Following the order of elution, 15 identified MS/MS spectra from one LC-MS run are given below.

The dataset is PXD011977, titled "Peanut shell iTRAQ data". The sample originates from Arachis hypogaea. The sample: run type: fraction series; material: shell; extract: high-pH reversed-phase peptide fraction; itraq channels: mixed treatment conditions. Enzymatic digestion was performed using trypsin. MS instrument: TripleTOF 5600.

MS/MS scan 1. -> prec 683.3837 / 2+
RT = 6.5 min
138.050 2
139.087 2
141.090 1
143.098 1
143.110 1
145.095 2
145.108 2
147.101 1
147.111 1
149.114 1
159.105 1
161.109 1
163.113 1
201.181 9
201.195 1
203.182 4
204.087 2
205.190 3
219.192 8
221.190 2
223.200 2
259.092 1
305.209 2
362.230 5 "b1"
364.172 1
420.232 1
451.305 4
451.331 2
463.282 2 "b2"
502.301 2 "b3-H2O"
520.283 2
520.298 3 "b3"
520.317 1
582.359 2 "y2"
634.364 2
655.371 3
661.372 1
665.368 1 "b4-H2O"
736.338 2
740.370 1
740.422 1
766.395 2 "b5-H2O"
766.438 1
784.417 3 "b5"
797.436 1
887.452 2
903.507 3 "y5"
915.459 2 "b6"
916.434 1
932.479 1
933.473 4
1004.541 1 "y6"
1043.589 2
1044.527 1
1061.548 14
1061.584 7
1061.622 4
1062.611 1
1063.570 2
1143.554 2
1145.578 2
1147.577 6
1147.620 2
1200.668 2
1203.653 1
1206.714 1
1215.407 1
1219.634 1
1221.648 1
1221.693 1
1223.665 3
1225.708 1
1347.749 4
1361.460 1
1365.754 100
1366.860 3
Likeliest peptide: (itraq8)-GTGYTMK(itraq8) (very likely)
Modified residues: an iTRAQ 8-plex tag on the N-terminus and an iTRAQ 8-plex tag on K7
Mass error: -4.0 ppm
Backbone bonds with an ion: 5 of 6
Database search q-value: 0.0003
Stretches of unproven order: Y4-T5

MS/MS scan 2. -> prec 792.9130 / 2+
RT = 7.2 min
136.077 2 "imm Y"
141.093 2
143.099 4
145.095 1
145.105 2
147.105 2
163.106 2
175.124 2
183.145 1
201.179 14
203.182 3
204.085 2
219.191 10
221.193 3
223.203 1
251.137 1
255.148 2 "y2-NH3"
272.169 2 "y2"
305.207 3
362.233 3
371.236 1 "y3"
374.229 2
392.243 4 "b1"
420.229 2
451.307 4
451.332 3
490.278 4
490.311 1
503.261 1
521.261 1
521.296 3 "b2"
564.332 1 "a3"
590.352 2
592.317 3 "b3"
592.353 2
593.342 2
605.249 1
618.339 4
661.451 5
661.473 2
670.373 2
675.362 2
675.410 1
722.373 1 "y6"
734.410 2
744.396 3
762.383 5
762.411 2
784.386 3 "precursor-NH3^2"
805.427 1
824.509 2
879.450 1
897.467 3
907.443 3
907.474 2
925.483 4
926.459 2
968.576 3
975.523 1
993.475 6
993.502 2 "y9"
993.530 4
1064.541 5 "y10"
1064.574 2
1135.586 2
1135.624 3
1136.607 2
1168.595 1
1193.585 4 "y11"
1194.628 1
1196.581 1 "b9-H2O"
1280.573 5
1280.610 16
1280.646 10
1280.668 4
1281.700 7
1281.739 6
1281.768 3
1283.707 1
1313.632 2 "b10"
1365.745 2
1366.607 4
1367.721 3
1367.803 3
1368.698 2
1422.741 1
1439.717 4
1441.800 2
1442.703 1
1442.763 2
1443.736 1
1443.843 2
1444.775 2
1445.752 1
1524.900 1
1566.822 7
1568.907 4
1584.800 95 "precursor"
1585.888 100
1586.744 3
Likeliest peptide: (itraq8)-SEAPSSSTYVPR (very likely)
Modified residues: an iTRAQ 8-plex tag on the N-terminus
Mass error: +1.0 ppm
Backbone bonds with an ion: 6 of 11
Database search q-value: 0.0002
Stretches of unproven order: P4-S6, S7-Y9, P11-R12

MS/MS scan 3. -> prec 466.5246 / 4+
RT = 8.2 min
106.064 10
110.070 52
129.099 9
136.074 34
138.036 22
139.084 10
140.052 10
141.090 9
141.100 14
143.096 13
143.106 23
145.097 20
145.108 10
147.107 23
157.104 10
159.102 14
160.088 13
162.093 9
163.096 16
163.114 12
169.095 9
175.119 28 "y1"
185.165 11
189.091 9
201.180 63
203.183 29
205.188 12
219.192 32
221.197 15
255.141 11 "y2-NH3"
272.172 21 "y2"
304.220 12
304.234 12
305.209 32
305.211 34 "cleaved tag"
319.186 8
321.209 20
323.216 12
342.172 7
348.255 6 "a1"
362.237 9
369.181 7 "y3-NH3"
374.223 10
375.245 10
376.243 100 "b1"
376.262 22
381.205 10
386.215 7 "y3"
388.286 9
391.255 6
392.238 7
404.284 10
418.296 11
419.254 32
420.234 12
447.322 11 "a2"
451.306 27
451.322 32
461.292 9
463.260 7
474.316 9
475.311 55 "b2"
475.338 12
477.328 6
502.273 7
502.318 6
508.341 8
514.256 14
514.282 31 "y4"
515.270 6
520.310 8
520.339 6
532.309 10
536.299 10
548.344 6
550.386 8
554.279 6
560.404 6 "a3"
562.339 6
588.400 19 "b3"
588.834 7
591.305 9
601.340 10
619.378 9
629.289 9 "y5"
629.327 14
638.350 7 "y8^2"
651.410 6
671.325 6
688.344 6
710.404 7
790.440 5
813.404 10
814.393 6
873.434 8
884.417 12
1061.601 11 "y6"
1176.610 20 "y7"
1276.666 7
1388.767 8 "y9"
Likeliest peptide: (itraq8)-AVLVDK(itraq8)DQNPR (near certain)
Modified residues: an iTRAQ 8-plex tag on the N-terminus and an iTRAQ 8-plex tag on K6
Mass error: -7.6 ppm
Backbone bonds with an ion: 10 of 10
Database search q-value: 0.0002
Stretches of unproven order: none

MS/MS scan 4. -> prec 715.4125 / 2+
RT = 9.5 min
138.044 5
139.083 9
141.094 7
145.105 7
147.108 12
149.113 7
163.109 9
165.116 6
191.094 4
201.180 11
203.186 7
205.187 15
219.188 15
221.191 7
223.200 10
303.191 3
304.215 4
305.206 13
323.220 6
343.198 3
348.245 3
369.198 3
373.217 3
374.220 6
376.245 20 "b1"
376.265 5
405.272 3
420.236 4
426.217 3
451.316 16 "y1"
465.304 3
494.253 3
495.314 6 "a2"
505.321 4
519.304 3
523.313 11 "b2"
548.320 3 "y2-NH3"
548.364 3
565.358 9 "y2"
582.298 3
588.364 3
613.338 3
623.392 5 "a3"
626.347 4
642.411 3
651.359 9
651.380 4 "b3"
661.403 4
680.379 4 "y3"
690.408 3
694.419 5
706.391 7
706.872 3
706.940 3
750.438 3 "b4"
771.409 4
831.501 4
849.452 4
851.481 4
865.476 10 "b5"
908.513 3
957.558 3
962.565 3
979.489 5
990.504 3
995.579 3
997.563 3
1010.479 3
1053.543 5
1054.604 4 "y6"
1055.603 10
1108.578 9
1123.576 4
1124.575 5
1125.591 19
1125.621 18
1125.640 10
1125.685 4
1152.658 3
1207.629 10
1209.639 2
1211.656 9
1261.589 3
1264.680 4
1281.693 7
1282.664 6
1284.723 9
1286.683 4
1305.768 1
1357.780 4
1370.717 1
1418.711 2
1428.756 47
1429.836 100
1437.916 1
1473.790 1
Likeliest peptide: (itraq8)-AFQVDNK(itraq8) (very likely)
Modified residues: an iTRAQ 8-plex tag on the N-terminus and an iTRAQ 8-plex tag on K7
Mass error: -5.7 ppm
Backbone bonds with an ion: 6 of 6
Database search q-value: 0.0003
Taxon: Arachis hypogaea
Stretches of unproven order: none

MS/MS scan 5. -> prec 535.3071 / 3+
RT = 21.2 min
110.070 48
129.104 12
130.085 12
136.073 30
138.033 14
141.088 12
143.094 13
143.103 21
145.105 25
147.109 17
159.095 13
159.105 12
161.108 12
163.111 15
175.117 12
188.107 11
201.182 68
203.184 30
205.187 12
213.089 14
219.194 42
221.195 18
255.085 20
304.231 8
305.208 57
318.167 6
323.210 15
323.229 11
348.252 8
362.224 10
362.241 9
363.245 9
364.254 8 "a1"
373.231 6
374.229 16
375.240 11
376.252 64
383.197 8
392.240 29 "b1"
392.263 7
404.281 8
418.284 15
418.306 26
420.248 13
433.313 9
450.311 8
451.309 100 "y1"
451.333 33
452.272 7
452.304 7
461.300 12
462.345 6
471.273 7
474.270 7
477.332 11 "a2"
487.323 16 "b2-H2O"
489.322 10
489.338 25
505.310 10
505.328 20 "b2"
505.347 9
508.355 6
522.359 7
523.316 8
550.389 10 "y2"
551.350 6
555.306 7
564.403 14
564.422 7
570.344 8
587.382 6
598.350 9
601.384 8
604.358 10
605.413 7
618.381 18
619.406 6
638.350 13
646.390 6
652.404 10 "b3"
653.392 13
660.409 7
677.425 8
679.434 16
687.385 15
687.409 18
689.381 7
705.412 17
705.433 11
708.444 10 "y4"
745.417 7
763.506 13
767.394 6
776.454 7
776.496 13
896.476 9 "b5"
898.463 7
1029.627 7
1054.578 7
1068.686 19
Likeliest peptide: (itraq8)-SIFEDTGVK(itraq8) (very likely)
Modified residues: an iTRAQ 8-plex tag on the N-terminus and an iTRAQ 8-plex tag on K9
Mass error: -5.2 ppm
Backbone bonds with an ion: 6 of 8
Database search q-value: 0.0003
Stretches of unproven order: E4-D5, T6-G7

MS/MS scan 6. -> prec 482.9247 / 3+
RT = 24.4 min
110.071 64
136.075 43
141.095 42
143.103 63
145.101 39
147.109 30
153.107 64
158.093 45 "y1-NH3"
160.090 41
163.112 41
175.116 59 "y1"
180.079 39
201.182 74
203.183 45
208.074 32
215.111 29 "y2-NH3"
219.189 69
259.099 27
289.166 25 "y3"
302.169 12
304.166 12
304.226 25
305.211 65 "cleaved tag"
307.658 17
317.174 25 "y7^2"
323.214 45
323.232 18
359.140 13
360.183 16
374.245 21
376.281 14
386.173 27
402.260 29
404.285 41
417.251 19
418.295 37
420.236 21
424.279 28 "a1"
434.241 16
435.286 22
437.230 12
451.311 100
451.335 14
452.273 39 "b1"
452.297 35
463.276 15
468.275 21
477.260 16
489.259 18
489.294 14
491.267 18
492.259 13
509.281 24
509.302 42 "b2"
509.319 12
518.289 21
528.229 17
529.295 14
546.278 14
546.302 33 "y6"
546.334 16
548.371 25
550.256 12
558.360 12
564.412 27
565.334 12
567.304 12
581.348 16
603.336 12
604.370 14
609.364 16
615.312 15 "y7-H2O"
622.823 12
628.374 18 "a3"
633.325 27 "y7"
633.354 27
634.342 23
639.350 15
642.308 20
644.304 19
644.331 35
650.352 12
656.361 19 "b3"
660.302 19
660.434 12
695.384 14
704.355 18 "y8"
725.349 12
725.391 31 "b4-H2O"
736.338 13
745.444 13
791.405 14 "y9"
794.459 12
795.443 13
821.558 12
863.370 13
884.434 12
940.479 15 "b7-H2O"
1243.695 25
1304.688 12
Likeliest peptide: (itraq8)-FGFSASGSLGGR (near certain)
Modified residues: an iTRAQ 8-plex tag on the N-terminus
Mass error: -3.3 ppm
Backbone bonds with an ion: 8 of 11
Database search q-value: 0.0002
Stretches of unproven order: G7-L9

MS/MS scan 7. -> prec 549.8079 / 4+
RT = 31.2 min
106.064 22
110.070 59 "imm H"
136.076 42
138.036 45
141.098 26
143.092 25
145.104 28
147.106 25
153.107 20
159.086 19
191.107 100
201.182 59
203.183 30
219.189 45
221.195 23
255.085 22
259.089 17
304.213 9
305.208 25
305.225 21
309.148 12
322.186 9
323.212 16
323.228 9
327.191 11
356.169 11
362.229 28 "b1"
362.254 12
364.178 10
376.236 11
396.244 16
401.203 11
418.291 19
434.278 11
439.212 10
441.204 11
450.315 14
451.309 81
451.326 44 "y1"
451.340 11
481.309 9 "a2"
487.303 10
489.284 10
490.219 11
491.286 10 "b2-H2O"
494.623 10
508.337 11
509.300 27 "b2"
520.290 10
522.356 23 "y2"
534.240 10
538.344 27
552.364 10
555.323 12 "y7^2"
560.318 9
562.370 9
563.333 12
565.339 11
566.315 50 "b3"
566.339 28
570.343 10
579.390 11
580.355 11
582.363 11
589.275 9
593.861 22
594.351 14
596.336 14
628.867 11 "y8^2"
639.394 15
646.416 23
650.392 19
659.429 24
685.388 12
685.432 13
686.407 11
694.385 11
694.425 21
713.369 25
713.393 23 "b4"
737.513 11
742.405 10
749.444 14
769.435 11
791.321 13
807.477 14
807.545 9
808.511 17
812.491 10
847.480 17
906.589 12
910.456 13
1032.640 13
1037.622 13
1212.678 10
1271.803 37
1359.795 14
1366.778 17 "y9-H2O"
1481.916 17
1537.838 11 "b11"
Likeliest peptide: (itraq8)-GFGFVQFAHLEHAK(itraq8) (near certain)
Modified residues: an iTRAQ 8-plex tag on the N-terminus and an iTRAQ 8-plex tag on K14
Mass error: -3.5 ppm
Backbone bonds with an ion: 9 of 13
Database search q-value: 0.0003
Stretches of unproven order: V5-Q6, A8-E11

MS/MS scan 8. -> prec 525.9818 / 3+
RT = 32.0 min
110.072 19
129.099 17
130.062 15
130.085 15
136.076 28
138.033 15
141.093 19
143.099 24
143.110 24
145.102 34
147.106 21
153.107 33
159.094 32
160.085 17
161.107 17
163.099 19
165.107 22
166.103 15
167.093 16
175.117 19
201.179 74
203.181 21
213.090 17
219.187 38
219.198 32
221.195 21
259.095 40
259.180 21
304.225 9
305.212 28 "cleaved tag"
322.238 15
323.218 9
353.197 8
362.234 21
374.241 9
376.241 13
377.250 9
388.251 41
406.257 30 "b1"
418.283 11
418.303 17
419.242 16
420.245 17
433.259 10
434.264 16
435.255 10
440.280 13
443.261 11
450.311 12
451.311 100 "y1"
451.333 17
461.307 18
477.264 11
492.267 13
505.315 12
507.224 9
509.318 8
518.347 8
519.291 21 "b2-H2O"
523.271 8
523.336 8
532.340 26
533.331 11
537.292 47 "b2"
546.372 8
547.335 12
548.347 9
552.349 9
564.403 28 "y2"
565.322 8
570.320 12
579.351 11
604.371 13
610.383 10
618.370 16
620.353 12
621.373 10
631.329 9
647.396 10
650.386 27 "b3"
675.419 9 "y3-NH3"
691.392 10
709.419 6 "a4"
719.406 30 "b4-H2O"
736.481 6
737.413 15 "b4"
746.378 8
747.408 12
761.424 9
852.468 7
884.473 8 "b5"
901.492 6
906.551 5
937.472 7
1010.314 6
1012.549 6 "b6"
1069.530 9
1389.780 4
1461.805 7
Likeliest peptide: (itraq8)-TMLSFQLK(itraq8) (near certain)
Modified residues: an iTRAQ 8-plex tag on the N-terminus and an iTRAQ 8-plex tag on K8
Mass error: -5.1 ppm
Backbone bonds with an ion: 7 of 7
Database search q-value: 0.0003
Stretches of unproven order: none

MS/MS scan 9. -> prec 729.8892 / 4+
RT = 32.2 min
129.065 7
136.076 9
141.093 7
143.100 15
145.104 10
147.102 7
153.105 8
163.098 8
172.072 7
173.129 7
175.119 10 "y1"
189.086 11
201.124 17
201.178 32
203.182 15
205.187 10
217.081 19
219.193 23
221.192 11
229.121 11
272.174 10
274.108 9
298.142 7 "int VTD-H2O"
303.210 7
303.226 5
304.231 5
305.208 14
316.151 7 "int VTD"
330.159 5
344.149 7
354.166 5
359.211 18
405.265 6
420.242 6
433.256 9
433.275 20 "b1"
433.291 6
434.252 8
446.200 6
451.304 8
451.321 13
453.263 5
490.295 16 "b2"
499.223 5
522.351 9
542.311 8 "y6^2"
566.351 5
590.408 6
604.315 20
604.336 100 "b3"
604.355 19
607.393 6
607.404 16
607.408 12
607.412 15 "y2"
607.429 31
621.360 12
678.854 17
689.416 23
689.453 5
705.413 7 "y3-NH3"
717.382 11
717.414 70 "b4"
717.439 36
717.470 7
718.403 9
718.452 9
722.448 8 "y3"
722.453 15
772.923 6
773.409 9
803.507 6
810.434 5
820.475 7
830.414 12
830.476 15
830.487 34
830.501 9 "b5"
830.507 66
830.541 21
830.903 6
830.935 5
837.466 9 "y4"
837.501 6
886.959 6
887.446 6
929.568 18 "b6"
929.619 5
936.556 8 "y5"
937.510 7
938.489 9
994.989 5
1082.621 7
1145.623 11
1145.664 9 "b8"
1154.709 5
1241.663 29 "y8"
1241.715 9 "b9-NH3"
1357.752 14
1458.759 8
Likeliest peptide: (itraq8)-QGNLLVTDLDSTNGTFVDDK(itraq8)R (near certain)
Modified residues: an iTRAQ 8-plex tag on the N-terminus and an iTRAQ 8-plex tag on K20
Mass error: -5.9 ppm
Backbone bonds with an ion: 14 of 20
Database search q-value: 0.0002
Stretches of unproven order: T7-D8, L9-N13, G14-T15

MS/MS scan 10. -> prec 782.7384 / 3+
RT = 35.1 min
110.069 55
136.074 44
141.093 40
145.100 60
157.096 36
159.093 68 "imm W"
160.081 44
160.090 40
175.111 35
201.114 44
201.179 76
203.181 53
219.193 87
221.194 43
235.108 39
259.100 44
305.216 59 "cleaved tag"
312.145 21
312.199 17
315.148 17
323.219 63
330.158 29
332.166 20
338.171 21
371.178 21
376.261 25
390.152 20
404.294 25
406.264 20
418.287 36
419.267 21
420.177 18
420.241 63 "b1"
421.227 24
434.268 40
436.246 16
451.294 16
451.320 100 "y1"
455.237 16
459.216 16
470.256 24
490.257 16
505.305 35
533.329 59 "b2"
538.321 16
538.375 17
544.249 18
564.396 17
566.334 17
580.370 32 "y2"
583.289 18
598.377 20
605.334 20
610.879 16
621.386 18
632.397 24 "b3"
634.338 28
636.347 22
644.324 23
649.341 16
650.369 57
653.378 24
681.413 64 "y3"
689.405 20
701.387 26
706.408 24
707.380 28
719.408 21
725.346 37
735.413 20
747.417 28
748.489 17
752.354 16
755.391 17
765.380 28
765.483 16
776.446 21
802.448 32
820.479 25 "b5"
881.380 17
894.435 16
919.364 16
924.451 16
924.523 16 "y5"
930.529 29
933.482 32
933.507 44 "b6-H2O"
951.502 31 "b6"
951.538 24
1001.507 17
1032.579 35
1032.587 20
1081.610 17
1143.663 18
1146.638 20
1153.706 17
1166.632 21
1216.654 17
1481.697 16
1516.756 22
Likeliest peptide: (itraq8)-DLVSTMPMENGWTEK(itraq8) (near certain)
Modified residues: an iTRAQ 8-plex tag on the N-terminus and an iTRAQ 8-plex tag on K15
Mass error: +3.3 ppm
Backbone bonds with an ion: 9 of 14
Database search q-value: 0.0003
Taxon: Arachis hypogaea
Stretches of unproven order: S4-T5, P7-N10, G11-W12

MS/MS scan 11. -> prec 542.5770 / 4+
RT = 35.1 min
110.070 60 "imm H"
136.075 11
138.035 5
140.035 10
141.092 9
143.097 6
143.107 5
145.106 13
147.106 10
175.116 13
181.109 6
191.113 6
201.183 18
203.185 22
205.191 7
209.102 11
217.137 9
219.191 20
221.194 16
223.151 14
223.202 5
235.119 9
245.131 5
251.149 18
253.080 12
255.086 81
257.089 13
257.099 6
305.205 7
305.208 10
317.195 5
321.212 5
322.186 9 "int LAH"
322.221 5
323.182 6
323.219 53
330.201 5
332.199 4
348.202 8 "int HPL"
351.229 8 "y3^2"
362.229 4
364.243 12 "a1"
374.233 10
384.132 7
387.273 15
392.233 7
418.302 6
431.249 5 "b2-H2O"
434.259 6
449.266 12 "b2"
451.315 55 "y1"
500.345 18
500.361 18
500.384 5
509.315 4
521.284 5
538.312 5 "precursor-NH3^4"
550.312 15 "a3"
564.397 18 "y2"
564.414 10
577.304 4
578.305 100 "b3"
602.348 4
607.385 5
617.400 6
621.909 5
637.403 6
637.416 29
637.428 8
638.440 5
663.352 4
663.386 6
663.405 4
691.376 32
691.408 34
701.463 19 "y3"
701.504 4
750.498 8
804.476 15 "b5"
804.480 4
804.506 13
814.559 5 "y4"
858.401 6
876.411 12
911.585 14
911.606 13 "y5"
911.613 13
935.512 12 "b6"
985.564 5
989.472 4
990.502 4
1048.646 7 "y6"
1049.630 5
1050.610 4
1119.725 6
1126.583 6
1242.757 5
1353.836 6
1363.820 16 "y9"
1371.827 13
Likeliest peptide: (itraq8)-SGELLMLAHPLHLK(itraq8) (near certain)
Modified residues: an iTRAQ 8-plex tag on the N-terminus and an iTRAQ 8-plex tag on K14
Mass error: -0.9 ppm
Backbone bonds with an ion: 10 of 13
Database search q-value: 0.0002
Taxon: Arachis hypogaea
Stretches of unproven order: S1-G2, L7-A8

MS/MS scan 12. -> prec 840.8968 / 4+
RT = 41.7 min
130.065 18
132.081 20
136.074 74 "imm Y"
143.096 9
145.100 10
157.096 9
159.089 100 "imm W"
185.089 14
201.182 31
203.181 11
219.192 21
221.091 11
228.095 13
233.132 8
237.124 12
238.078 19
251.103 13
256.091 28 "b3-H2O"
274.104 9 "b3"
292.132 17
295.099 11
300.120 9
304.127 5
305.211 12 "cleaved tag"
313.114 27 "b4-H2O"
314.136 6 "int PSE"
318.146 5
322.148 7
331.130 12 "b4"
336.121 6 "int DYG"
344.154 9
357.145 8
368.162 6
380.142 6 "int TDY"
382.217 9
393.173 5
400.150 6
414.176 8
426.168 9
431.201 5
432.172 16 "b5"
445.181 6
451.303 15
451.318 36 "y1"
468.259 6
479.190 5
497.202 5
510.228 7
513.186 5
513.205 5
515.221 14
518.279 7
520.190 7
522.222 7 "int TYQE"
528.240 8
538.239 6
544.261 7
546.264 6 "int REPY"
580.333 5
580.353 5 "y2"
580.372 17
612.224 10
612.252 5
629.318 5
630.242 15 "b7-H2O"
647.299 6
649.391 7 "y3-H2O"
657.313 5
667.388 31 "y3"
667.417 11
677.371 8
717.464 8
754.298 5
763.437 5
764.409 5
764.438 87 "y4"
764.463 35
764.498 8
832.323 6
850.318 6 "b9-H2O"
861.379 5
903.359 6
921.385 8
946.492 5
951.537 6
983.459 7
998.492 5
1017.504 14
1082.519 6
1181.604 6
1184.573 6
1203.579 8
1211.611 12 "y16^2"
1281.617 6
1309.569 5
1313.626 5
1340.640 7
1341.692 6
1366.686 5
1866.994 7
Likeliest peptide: (ac)-GSSGTTDYGAYTYQELEREPYWPSEK(itraq8) (very likely)
Modified residues: acetylation on the N-terminus and an iTRAQ 8-plex tag on K26
Mass error: +5.0 ppm
Backbone bonds with an ion: 8 of 25
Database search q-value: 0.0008
Taxon: Arachis hypogaea
Stretches of unproven order: G1-S3, T6-A10, Y11-W22

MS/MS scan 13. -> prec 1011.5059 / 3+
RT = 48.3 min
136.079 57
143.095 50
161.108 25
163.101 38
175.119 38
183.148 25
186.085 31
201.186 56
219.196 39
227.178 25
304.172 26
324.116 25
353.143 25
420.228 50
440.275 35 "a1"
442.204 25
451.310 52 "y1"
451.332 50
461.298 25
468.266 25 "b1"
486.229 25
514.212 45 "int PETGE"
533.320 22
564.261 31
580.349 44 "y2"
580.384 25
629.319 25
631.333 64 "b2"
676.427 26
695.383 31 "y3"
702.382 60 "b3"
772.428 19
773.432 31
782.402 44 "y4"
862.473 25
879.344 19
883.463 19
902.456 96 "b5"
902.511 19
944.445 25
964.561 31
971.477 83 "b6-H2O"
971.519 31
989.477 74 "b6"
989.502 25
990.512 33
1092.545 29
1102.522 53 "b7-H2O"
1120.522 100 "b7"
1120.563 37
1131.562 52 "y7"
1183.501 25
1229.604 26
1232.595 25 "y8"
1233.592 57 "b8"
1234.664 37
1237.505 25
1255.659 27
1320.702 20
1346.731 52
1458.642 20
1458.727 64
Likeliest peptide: (itraq8)-YYAAESMLILDPETGEYSDEK(itraq8) (near certain)
Modified residues: an iTRAQ 8-plex tag on the N-terminus and an iTRAQ 8-plex tag on K21
Mass error: +4.1 ppm
Backbone bonds with an ion: 13 of 20
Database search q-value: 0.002
Stretches of unproven order: A4-E5, I9-E13, G15-Y17

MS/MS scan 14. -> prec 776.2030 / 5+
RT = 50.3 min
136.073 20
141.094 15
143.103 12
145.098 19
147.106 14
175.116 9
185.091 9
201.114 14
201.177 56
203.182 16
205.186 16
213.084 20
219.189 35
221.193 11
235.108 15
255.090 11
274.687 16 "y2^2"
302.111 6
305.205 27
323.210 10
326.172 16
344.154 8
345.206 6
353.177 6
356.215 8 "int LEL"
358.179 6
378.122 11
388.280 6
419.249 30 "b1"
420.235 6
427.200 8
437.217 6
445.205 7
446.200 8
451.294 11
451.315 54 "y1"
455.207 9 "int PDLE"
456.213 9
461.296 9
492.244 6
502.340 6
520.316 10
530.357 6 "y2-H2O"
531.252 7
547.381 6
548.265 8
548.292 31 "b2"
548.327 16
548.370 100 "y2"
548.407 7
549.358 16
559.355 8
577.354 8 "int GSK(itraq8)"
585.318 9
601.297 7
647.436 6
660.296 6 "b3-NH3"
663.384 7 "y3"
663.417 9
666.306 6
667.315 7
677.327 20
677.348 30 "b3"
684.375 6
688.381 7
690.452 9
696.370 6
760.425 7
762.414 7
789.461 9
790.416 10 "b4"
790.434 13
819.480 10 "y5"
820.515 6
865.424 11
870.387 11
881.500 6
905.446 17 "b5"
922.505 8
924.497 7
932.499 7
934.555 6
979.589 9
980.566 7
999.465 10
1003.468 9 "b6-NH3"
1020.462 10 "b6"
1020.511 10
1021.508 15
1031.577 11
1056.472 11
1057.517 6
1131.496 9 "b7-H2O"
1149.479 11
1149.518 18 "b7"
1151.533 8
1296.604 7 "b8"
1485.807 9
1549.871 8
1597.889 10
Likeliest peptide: (itraq8)-NEELDDEFDDFLGSK(itraq8)PDLELQGVDPK(itraq8) (very likely)
Modified residues: an iTRAQ 8-plex tag on the N-terminus, an iTRAQ 8-plex tag on K15 and an iTRAQ 8-plex tag on K26
Mass error: +1.7 ppm
Backbone bonds with an ion: 12 of 25
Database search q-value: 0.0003
Stretches of unproven order: D9-Q21, G22-V23

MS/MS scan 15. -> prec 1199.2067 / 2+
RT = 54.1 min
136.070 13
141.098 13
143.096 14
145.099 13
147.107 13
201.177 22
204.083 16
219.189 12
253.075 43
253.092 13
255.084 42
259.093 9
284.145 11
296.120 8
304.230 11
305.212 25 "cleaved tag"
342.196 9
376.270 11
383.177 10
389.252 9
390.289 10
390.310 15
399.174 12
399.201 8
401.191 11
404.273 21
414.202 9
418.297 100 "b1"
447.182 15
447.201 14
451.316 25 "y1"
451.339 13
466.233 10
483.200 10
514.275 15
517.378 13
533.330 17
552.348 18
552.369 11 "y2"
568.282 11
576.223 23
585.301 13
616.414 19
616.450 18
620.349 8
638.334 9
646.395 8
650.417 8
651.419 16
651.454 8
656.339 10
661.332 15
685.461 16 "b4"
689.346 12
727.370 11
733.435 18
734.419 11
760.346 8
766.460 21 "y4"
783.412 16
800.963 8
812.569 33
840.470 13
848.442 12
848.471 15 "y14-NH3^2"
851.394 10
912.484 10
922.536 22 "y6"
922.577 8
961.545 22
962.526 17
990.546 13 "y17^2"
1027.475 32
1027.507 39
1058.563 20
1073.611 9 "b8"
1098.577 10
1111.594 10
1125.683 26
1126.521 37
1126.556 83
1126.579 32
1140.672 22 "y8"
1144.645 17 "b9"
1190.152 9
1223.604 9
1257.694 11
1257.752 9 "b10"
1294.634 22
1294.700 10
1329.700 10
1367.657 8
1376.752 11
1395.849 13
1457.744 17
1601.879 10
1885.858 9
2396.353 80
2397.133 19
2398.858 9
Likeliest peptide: (itraq8)-LPGISETAAIFAGVDVTK(itraq8) (near certain)
Modified residues: an iTRAQ 8-plex tag on the N-terminus and an iTRAQ 8-plex tag on K18
Mass error: +8.8 ppm
Backbone bonds with an ion: 9 of 17
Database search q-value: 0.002
Stretches of unproven order: P2-I4, S5-A8, F11-A12, G13-V14, D15-V16